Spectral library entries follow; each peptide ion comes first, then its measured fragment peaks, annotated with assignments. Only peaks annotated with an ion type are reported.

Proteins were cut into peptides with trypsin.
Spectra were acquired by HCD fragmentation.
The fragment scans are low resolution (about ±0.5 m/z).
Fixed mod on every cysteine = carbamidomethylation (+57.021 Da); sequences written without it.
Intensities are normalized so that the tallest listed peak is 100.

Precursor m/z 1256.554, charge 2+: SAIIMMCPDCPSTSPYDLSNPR
272.2/100 (y2 or b3)
1333.8/66 (y12)
961.6/61 (y8)
1706.0/58 (y15)
586.4/57 (y5)
385.2/54 (b4)
1707.0/51 (y15 isotope)
1493.9/49 (y13)
1334.9/35 (y12 isotope)
1048.7/35 (y9)
962.7/33 (y8 isotope)
516.3/31 (b5)
587.4/26 (y5 isotope)
473.3/20 (y4)
1866.0/19 (y16)
1494.8/18 (y13 isotope)
1236.8/17 (y11)
1149.7/16 (y10)
357.3/15 (a4)
517.1/13 (b5 isotope)
159.1/12 (b2)
1049.8/12 (y9 isotope)
1150.7/11 (y10 isotope)
944.5/10 (y8-NH3)
Certainty: 0.99